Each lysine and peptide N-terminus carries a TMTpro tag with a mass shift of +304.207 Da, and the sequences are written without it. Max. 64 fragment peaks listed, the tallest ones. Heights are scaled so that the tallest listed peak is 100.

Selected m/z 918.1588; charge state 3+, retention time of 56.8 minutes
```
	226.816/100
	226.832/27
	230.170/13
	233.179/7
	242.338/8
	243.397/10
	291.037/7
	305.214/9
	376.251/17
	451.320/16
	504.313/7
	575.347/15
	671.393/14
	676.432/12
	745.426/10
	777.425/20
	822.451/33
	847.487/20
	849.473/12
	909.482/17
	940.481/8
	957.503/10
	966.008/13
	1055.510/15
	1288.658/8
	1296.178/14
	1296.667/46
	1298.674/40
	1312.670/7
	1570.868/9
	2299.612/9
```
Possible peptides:
1) AQAMAYDQIDKSP(ox)EEK - more likely than not, 70%
Matched peaks: b9 1296.667, y4 822.451, b5 777.425, y5 909.482, b1 376.251, y1 451.320, b7 1055.510, b3 575.347, y6++ 671.393, b12++ 966.008, y9++ 849.473, b12-NH3++ 957.503, tag ion 305.214, b6 940.481, b2 504.313

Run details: The enzyme used for digestion was trypsin. Acquisition instrument: Orbitrap Fusion Lumos.